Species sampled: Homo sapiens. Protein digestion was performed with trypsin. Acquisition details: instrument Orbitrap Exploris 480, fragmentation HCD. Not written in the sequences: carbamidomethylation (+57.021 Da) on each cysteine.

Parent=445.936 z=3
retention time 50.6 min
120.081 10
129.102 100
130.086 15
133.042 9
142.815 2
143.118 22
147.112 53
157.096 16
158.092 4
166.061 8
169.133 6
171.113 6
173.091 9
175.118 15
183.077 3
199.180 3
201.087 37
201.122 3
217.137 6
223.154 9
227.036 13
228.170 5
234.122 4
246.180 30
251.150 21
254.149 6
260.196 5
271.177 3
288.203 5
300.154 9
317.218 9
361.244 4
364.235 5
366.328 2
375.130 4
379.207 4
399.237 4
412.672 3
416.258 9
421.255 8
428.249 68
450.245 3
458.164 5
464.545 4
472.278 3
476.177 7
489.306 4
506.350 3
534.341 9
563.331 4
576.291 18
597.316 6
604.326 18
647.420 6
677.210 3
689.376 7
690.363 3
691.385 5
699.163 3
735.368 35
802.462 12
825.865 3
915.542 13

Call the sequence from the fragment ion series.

The precursor m/z of 445.936 at charge 3+ translates to a neutral mass of 1334.786 Da.

y series from the C-terminal end, starting value H2O + H+ (19.018):
y1 175.118: +156.100 = R
y2 288.203: +113.085 = L/I
y3 416.258: +128.055 = Q
y4 576.291: +160.033 = C(+57.02)
y5 689.376: +113.085 = L/I
y6 802.462: +113.086 = L/I
y7 915.542: +113.080 = L/I
The last y ion falls 420.25 short of MH+, which corresponds to a gap (residues unknown)

b series, reading in from the N-terminus, initial value a proton (1.007):
b2 171.113: +170.106 = a gap that fits A + V, or G + L/I (order open)
b4 421.255: +250.142 = a gap that fits H + L/I (order open)
b5 534.341: +113.086 = L/I
b6 647.420: +113.079 = L/I

So far the sequence reads <gap 170.106><gap 250.142>LLLCQLR, with masses in place of the unread parts. L is written for L/I.

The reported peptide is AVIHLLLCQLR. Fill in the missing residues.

170.106 Da is AV, whose residues add up to 170.106.
250.142 Da is IH, whose residues add up to 250.143.
Calculated mass 1334.786 Da; observed 1334.786 Da.

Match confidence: confident, 99%
Ion assignments: 175.12 (y1); 288.20 (y2); 416.26 (y3); 576.29 (y4); 689.38 (y5); 802.46 (y6); 915.54 (y7); 171.11 (b2); 421.26 (b4); 534.34 (b5); 647.42 (b6); 158.09 (y1-NH3); 271.18 (y2-NH3); 399.24 (y3-NH3); 143.12 (a2); 133.04 (immonium C(cam))